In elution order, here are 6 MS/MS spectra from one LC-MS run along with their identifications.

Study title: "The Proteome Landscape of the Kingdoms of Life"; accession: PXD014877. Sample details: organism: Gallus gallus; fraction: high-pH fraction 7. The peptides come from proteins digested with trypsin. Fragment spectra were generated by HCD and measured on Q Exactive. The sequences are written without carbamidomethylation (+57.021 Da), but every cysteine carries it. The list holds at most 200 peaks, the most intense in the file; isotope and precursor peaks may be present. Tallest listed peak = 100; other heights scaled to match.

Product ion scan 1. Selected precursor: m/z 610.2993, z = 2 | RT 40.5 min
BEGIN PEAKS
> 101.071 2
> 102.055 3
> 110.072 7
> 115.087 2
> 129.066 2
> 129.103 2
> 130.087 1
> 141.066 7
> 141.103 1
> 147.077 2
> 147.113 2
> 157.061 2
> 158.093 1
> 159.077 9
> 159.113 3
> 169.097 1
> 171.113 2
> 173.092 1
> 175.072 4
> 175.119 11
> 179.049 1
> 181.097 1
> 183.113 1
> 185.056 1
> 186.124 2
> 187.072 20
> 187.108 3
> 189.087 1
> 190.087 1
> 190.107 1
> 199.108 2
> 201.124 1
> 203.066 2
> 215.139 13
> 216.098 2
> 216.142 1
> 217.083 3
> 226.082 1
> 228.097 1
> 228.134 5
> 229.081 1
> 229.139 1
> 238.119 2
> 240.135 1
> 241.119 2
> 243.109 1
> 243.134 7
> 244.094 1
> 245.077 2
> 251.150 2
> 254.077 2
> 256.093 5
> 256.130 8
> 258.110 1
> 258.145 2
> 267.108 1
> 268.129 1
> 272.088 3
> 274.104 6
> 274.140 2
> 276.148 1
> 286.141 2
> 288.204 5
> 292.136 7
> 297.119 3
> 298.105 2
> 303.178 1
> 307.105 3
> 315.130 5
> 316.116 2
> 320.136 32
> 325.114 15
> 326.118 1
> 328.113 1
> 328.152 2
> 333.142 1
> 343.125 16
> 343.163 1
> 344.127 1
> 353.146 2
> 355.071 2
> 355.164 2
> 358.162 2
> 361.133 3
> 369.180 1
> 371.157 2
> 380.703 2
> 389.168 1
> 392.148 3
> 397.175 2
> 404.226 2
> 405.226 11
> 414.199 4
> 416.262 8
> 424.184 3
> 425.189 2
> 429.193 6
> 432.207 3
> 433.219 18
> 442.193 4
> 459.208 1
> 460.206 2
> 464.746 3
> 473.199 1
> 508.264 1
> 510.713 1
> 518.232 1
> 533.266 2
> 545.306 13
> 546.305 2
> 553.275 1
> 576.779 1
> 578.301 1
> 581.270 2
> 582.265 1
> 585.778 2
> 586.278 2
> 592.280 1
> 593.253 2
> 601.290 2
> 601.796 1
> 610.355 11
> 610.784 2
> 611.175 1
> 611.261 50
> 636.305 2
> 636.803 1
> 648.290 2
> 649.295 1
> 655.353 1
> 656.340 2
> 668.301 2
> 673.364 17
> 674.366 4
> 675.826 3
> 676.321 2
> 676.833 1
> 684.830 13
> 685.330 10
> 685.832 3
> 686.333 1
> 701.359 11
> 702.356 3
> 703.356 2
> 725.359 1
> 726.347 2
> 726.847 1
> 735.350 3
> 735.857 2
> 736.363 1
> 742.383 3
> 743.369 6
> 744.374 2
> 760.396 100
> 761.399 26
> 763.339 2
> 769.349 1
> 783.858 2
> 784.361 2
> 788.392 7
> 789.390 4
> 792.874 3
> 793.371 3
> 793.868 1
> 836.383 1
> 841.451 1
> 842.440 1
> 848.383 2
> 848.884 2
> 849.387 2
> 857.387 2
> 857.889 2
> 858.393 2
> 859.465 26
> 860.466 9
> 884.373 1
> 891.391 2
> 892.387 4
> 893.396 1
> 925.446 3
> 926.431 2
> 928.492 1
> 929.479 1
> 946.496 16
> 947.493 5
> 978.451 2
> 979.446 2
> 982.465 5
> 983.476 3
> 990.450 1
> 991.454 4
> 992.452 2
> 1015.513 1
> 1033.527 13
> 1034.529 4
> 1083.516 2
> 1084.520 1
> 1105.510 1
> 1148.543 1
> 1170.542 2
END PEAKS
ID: ADSSVSQEQLR (0.99)
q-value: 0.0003; Organism: Gallus gallus
Fragment matches: 175.12 = y1, 288.20 = y2, 416.26 = y3, 545.31 = y4, 673.36 = y5, 760.40 = y6, 380.70 = y6++, 859.47 = y7, 946.50 = y8, 1033.53 = y9, 187.07 = b2, 274.10 = b3, 361.13 = b4, 460.21 = b5, 158.09 = y1-NH3, 655.35 = y5-H2O, 656.34 = y5-NH3, 742.38 = y6-H2O, 743.37 = y6-NH3, 841.45 = y7-H2O, 842.44 = y7-NH3, 928.49 = y8-H2O, 929.48 = y8-NH3, 464.75 = y8-H2O++, 1015.51 = y9-H2O, 508.26 = y9-H2O++, 256.09 = b3-H2O, 343.13 = b4-H2O, 442.19 = b5-H2O, 159.08 = a2, 333.14 = a4, 432.21 = a5, 601.29 = precursor-H2O++, 147.08 = internal SS-CO, 157.06 = internal SS-H2O, 159.11 = internal SV-CO, 169.10 = internal SV-H2O, 175.07 = internal SS, 185.06 = internal DS-H2O, 187.11 = internal SV, 203.07 = internal DS, 216.10 = internal SQ, 256.13 = internal SSV-H2O, 258.11 = internal QE, 274.14 = internal SSV, 389.17 = internal DSSV, 473.20 = internal SQEQ, 101.07 = Imm-Q, 102.06 = Imm-E, 344.13 = b4-H2O M+1, 546.31 = y4 M+1, 601.80 = precursor-H2O++ M+1, 674.37 = y5 M+1, 744.37 = y6-NH3 M+1, 761.40 = y6 M+1, 860.47 = y7 M+1, 947.49 = y8 M+1, 1034.53 = y9 M+1

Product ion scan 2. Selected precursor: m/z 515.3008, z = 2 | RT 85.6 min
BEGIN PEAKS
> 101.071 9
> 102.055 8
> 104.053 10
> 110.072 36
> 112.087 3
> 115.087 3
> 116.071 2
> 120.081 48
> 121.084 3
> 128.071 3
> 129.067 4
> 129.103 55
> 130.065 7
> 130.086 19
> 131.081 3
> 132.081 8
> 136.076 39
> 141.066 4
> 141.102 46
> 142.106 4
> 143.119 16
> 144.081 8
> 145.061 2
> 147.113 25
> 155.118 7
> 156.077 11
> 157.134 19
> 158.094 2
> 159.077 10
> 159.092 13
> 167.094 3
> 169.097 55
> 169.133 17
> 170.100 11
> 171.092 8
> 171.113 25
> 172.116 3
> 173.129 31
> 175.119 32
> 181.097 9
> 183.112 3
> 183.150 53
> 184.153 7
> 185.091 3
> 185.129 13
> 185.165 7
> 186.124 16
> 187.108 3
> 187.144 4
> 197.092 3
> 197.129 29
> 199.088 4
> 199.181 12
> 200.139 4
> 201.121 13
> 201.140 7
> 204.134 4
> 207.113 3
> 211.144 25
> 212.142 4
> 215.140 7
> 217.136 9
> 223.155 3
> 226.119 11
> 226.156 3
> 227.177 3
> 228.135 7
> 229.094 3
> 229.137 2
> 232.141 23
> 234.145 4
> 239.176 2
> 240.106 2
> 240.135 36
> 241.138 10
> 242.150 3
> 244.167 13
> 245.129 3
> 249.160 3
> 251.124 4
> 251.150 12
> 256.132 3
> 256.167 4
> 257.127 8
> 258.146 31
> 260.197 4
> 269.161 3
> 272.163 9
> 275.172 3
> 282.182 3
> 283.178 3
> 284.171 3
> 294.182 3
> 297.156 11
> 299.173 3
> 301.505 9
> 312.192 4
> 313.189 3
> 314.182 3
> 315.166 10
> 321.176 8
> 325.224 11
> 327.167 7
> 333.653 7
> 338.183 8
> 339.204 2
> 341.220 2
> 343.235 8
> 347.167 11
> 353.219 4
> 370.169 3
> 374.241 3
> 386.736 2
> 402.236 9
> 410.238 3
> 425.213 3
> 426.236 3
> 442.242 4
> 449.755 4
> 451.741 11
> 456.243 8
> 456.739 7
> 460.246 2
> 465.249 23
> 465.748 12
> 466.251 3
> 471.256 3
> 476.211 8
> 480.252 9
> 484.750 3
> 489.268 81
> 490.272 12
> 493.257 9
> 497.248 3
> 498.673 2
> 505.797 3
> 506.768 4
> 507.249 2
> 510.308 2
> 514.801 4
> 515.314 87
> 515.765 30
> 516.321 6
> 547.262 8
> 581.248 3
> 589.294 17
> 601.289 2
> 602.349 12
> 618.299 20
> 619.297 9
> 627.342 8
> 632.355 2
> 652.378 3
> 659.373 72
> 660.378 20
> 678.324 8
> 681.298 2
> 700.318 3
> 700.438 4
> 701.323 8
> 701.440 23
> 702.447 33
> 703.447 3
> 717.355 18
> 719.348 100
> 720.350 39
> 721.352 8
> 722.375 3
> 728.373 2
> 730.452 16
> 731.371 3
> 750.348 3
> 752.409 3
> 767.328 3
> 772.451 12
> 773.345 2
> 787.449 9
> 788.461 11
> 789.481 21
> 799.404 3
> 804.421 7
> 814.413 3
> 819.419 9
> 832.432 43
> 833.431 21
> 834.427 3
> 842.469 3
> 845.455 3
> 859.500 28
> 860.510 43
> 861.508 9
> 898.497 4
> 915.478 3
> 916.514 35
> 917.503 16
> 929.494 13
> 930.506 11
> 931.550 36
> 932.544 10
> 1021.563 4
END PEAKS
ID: LGSLGLPASSK (0.99)
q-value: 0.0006; Organism: Gallus gallus
Fragment matches: 147.11 = y1, 234.15 = y2, 321.18 = y3, 489.27 = y5, 602.35 = y6, 659.37 = y7, 772.45 = y8, 386.74 = y8++, 859.50 = y9, 916.51 = y10, 171.11 = b2, 258.15 = b3, 129.10 = y1-H2O, 130.09 = y1-NH3, 471.26 = y5-H2O, 842.47 = y9-NH3, 898.50 = y10-H2O, 449.76 = y10-H2O++, 240.14 = b3-H2O, 353.22 = b4-H2O, 410.24 = b5-H2O, 143.12 = a2, 282.18 = internal LPA, 315.17 = internal GSLG, 339.20 = internal GLPA, 172.12 = b2 M+1, 241.14 = b3-H2O M+1, 490.27 = y5 M+1, 660.38 = y7 M+1

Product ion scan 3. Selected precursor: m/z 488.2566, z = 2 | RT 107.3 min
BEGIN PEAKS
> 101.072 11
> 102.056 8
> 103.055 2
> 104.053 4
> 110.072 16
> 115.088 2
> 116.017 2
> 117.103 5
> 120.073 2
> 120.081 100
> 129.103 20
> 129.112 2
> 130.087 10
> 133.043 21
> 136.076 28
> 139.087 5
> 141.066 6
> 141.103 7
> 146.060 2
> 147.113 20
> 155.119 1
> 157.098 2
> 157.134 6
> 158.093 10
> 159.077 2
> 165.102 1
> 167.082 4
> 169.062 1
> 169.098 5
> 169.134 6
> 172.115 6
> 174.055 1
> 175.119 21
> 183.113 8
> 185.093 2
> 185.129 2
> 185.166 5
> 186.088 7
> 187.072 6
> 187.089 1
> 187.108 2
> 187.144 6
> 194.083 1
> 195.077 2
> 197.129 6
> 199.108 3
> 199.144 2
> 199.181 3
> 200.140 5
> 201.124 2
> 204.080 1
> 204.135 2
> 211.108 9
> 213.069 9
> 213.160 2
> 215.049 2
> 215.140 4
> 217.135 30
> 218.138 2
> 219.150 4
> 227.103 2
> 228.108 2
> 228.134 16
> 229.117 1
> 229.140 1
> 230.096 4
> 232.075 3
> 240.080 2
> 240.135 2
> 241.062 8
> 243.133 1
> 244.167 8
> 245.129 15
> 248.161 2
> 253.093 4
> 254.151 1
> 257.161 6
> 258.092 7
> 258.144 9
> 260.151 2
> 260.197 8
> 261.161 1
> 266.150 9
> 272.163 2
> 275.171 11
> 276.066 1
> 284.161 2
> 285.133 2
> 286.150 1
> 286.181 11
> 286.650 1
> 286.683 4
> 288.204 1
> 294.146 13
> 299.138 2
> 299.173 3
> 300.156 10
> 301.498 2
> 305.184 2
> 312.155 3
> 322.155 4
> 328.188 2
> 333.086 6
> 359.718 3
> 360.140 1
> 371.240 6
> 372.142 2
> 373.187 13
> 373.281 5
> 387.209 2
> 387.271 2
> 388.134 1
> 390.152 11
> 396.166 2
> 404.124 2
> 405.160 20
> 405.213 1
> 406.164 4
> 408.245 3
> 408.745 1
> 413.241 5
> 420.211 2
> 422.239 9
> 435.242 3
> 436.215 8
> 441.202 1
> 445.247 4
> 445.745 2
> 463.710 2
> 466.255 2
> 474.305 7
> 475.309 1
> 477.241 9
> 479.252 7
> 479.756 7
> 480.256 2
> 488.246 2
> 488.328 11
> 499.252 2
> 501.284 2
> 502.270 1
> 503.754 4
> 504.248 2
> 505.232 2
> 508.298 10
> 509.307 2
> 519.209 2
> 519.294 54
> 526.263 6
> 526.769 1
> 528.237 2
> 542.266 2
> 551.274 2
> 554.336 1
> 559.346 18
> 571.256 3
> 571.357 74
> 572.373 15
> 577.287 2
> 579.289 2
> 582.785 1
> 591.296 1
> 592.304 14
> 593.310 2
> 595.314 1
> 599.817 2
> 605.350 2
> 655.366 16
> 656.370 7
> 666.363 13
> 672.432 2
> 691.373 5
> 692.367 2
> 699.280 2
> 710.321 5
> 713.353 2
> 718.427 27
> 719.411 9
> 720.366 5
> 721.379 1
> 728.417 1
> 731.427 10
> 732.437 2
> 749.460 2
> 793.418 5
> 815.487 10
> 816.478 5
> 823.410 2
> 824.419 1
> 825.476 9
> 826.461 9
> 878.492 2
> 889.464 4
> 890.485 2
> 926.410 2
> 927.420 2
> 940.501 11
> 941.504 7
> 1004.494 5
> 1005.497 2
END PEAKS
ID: CPFPSVLR (0.95)
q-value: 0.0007; Organism: Gallus gallus
Fragment matches: 175.12 = y1, 288.20 = y2, 387.27 = y3, 474.31 = y4, 571.36 = y5, 286.18 = y5++, 718.43 = y6, 359.72 = y6++, 815.49 = y7, 408.25 = y7++, 258.09 = b2, 405.16 = b3, 158.09 = y1-NH3, 229.14 = y4-NH3++, 554.34 = y5-NH3, 240.08 = b2-H2O, 133.04 = a1, 230.10 = a2, 479.25 = precursor-H2O++, 266.15 = internal PSV-H2O, 284.16 = internal PSV, 120.08 = Imm-F, 286.68 = y5++ M+1, 406.16 = b3 M+1, 408.75 = y7++ M+1, 475.31 = y4 M+1, 479.76 = precursor-H2O++ M+1, 480.26 = precursor-H2O++ M+2
Probably mixed in: VQSSYHHSVQEIGELLK/4 at m/z 489.26, with 147.11 = y1, 228.13 = b2, 260.20 = y2, 373.28 = y3, 559.35 = y5, 672.43 = y6, 926.41 = b8

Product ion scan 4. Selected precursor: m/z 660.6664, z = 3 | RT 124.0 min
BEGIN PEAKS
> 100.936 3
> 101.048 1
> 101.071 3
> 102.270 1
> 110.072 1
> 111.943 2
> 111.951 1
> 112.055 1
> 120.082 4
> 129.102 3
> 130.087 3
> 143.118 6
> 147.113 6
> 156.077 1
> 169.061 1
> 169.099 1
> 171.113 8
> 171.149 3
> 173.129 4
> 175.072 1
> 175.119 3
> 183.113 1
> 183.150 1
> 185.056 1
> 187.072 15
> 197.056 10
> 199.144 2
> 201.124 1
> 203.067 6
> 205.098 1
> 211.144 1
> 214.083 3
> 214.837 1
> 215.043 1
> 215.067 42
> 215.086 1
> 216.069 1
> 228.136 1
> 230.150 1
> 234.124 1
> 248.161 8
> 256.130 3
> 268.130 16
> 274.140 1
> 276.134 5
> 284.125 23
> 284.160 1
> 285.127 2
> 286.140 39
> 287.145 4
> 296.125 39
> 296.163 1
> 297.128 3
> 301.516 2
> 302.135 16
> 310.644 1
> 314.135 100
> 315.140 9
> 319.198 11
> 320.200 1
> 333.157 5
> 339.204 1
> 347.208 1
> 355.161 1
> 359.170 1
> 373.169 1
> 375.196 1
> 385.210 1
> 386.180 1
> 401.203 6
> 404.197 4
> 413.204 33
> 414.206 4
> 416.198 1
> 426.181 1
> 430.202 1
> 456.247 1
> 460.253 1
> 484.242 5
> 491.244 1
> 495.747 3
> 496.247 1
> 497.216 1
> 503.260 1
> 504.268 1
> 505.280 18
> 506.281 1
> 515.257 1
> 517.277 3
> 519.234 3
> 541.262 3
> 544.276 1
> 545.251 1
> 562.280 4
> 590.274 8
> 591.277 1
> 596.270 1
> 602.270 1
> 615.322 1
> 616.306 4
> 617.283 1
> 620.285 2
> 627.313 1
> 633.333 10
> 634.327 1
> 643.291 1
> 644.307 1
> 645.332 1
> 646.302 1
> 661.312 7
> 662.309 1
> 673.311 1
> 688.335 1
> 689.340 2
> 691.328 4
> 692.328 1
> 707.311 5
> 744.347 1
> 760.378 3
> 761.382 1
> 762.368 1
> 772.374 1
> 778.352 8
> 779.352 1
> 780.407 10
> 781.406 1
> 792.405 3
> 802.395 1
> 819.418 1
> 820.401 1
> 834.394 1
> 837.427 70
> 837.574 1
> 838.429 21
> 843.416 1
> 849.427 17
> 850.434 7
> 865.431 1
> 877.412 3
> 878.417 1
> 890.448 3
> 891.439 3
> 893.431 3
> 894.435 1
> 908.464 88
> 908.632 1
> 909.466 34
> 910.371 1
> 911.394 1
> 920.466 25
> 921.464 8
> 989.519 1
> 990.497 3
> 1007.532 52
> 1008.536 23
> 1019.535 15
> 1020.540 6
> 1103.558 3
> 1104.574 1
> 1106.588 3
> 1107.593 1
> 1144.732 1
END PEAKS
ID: GLQCHPSLPLVASCGLDR (0.99)
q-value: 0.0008; Organism: Danio rerio
Fragment matches: 175.12 = y1, 460.25 = y4, 620.29 = y5, 310.64 = y5++, 707.31 = y6, 778.35 = y7, 877.41 = y8, 544.28 = y10++, 171.11 = b2, 596.27 = b5, 893.43 = b8, 990.50 = b9, 495.75 = b9++, 1103.56 = b10, 602.27 = y5-H2O, 302.14 = y5-NH3++, 430.20 = y8-H2O++, 837.43 = b16-NH3++, 143.12 = a2, 865.43 = a8, 101.07 = Imm-Q, 110.07 = Imm-H, 496.25 = b9++ M+1, 779.35 = y7 M+1, 878.42 = y8 M+1, 894.44 = b8 M+1

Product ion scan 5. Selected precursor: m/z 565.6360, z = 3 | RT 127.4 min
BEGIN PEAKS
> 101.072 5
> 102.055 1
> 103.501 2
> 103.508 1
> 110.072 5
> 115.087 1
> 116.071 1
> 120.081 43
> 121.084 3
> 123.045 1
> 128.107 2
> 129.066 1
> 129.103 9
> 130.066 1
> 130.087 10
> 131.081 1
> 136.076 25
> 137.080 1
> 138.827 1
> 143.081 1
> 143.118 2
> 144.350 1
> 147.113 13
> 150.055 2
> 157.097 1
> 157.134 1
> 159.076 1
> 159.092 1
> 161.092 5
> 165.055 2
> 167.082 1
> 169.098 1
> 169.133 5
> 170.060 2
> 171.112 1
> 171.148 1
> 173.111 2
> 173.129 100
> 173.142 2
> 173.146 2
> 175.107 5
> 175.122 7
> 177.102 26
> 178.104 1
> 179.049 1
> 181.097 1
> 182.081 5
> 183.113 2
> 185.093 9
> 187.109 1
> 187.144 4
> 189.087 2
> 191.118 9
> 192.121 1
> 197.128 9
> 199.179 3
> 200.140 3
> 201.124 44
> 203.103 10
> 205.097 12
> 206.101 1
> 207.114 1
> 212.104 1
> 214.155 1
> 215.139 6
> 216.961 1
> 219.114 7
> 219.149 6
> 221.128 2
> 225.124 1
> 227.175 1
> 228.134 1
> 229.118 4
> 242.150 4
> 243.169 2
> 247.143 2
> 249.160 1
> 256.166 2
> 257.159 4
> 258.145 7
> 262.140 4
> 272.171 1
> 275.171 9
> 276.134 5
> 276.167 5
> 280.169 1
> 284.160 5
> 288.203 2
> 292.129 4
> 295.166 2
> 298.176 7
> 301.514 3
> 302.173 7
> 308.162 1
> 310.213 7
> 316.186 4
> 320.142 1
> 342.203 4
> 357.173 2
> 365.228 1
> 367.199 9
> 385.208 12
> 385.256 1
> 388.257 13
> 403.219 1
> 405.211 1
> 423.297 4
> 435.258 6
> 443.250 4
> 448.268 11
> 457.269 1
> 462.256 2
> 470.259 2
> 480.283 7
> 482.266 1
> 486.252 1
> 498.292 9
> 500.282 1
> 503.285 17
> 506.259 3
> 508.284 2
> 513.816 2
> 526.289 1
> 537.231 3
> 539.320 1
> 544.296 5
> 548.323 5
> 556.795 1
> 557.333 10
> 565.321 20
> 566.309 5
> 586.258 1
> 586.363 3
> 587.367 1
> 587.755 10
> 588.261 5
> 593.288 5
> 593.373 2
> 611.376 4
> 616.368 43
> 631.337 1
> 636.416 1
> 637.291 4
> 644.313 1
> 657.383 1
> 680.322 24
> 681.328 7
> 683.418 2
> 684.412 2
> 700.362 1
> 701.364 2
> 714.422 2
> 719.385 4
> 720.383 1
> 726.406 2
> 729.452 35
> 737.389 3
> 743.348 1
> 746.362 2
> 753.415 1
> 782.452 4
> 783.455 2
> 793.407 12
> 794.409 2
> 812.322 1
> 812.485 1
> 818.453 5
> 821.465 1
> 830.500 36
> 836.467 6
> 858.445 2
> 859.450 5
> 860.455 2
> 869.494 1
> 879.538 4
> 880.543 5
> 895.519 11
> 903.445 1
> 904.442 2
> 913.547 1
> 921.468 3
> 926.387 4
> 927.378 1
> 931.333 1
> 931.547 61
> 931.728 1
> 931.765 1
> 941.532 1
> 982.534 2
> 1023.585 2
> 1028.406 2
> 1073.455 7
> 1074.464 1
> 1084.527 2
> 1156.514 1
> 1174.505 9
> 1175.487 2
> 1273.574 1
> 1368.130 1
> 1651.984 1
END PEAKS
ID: TSPVLIYQISSTETR (0.99)
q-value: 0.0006; Organism: Gallus gallus
Fragment matches: 175.12 = y1, 276.17 = y2, 405.21 = y3, 506.26 = y4, 593.29 = y5, 680.32 = y6, 793.41 = y7, 921.47 = y8, 1084.53 = y9, 189.09 = b2, 385.21 = b4, 498.29 = b5, 611.38 = b6, 903.45 = y8-H2O, 904.44 = y8-NH3, 367.20 = b4-H2O, 480.28 = b5-H2O, 593.37 = b6-H2O, 161.09 = a2, 258.15 = a3, 101.07 = Imm-Q, 102.06 = Imm-E, 136.08 = Imm-Y, 137.08 = Imm-Y M+1, 681.33 = y6 M+1, 794.41 = y7 M+1

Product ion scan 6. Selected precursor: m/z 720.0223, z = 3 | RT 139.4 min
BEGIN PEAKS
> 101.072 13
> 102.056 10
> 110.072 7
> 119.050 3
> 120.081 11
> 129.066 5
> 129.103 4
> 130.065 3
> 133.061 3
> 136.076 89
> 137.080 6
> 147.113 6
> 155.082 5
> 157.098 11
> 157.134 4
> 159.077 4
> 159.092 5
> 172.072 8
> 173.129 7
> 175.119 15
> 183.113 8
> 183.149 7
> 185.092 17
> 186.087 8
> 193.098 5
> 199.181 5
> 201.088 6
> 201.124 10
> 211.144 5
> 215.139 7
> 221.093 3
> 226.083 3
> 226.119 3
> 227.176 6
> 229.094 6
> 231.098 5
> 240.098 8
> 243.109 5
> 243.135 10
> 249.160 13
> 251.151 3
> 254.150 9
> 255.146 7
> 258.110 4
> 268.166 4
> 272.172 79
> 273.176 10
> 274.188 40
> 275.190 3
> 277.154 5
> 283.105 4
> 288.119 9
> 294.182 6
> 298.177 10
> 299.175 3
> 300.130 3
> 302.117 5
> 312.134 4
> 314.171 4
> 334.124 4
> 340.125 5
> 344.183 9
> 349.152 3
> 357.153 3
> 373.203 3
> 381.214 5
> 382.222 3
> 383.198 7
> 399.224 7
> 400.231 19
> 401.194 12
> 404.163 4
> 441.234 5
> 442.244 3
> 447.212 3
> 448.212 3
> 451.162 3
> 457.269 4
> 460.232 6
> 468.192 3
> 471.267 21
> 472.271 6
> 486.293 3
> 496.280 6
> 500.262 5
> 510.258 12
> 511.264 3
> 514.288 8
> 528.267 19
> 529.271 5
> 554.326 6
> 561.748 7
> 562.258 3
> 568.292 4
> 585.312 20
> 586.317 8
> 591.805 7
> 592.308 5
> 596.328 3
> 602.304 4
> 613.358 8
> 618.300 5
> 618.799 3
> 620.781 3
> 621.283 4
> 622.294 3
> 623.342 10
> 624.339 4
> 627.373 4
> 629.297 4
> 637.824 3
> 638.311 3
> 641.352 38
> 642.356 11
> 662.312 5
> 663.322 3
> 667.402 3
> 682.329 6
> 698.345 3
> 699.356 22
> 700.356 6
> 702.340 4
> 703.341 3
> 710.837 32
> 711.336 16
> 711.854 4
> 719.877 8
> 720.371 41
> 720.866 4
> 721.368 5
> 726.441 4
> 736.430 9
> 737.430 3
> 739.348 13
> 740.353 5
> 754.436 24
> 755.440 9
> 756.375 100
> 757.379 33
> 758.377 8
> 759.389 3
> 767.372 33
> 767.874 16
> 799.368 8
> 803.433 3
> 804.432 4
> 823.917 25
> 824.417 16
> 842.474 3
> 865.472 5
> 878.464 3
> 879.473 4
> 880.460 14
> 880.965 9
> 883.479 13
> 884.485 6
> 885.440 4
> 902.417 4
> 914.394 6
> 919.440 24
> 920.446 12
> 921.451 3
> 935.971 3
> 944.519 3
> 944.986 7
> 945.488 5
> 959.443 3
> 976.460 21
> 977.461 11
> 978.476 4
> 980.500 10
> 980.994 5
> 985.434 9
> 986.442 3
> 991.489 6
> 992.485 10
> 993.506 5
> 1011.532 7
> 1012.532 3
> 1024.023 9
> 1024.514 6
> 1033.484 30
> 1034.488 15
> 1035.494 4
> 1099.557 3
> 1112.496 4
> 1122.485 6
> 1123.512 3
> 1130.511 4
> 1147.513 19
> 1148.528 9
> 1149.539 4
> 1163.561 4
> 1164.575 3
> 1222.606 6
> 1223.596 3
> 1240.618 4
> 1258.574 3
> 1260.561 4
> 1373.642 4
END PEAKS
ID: SPITELLEQNGGYGNNAQPR (0.99)
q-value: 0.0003; Organism: Gallus gallus
Fragment matches: 175.12 = y1, 272.17 = y2, 400.23 = y3, 471.27 = y4, 585.31 = y5, 699.36 = y6, 756.38 = y7, 919.44 = y8, 976.46 = y9, 1033.48 = y10, 185.09 = b2, 298.18 = b3, 399.22 = b4, 528.27 = b5, 641.35 = b6, 754.44 = b7, 883.48 = b8, 1011.53 = b9, 255.15 = y2-NH3, 382.22 = y3-H2O, 682.33 = y6-NH3, 739.35 = y7-NH3, 902.42 = y8-NH3, 959.44 = y9-NH3, 978.48 = y18-H2O++, 381.21 = b4-H2O, 510.26 = b5-H2O, 623.34 = b6-H2O, 736.43 = b7-H2O, 865.47 = b8-H2O, 1222.61 = b12-NH3, 157.10 = a2, 613.36 = a6, 726.44 = a7, 172.07 = internal NG, 183.15 = internal PI-CO, 186.09 = internal NA, 193.10 = internal GY-CO, 199.18 = internal LL-CO, 211.14 = internal PI, 215.14 = internal IT, 221.09 = internal GY, 226.12 = internal QP, 227.18 = internal LL, 229.09 = internal NN, 231.10 = internal TE, 240.10 = internal EQ-H2O, 243.11 = internal QN, 243.14 = internal EL, 258.11 = internal EQ, 300.13 = internal QNG, 344.18 = internal ITE, 357.15 = internal QNGG, 441.23 = internal PITE, 457.27 = internal ITEL, 667.40 = internal PITELL, 101.07 = Imm-Q, 102.06 = Imm-E, 136.08 = Imm-Y, 137.08 = Imm-Y M+1, 273.18 = y2 M+1, 472.27 = y4 M+1, 511.26 = b5-H2O M+1, 529.27 = b5 M+1, 586.32 = y5 M+1, 642.36 = b6 M+1, 700.36 = y6 M+1, 737.43 = b7-H2O M+1, 740.35 = y7-NH3 M+1, 755.44 = b7 M+1, 757.38 = y7 M+1, 758.38 = y7 M+2, 884.49 = b8 M+1, 920.45 = y8 M+1, 921.45 = y8 M+2, 977.46 = y9 M+1, 1012.53 = b9 M+1, 1034.49 = y10 M+1, 1035.49 = y10 M+2